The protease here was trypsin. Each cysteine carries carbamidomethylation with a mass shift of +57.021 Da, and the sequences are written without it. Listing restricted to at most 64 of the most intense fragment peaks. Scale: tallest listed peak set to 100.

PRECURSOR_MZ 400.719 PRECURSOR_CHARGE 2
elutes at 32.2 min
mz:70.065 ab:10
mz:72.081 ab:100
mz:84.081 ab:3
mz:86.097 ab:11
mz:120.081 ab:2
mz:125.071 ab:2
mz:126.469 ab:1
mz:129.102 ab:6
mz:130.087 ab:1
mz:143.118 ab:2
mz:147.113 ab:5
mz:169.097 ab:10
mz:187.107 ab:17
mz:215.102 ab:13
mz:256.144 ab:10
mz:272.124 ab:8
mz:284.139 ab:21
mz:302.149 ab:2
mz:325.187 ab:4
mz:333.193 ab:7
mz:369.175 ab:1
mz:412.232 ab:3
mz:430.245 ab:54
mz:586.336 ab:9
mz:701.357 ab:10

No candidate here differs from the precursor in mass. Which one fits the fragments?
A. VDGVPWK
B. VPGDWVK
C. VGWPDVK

A, i.e. VDGVPWK.

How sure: 0.99
What each peak is:
147.11  y(1)
333.19  y(2)
430.25  y(3)
586.34  y(5)
701.36  y(6)
215.10  b(2)
272.12  b(3)
129.10  y(1)-H2O
130.09  y(1)-NH3
412.23  y(3)-H2O
187.11  a(2)
256.14  internal PW-CO
284.14  internal PW
369.18  internal DGVP
70.07  imm P
72.08  imm V
84.08  imm K-NH3